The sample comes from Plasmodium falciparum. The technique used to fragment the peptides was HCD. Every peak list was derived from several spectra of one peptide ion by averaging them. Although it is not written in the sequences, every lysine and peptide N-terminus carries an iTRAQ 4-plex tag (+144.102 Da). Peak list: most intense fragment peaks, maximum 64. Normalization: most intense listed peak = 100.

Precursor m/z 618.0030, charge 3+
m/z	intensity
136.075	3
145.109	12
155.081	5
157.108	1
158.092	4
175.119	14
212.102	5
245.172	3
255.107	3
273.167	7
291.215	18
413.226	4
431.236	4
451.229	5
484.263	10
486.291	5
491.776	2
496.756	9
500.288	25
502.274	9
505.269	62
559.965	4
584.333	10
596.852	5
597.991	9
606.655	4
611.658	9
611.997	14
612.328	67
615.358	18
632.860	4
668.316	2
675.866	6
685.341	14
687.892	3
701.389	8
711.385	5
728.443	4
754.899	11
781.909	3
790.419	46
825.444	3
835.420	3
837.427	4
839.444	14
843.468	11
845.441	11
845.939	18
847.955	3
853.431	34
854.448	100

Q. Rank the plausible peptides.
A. QASALIDRPAPHFER - almost certain, 99%

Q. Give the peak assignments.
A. tag ion at 145.109, y1-H2O at 157.108, y1-NH3 at 158.092, y1 at 175.119, a1 at 245.172, b1 at 273.167, b3-H2O at 413.226, b3 at 431.236, y3 at 451.229, b4-H2O at 484.263, b8-NH3 2+ at 491.776, y8-NH3 2+ at 496.756, b8 2+ at 500.288, b4 at 502.274, y8 2+ at 505.269, b10 2+ at 584.333, parent-H2O 3+ at 611.997, parent-NH3 3+ at 612.328, b5 at 615.358, b11 2+ at 632.860, y5-NH3 at 668.316, y11 2+ at 675.866, y5 at 685.341, b12 2+ at 701.389, y12 2+ at 711.385, b6 at 728.443, y13 2+ at 754.899, y14-NH3 2+ at 781.909, y14 2+ at 790.419, y7-H2O at 835.420, b14 2+ at 839.444, b7 at 843.468, y7 at 853.431

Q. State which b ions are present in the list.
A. b1, b3, b4, b5, b6, b7, b8, b10, b11, b12 and b14.

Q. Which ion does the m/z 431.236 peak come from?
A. That's b3 at m/z 431.236, in other words the first 3 residues (QAS), charge 1+.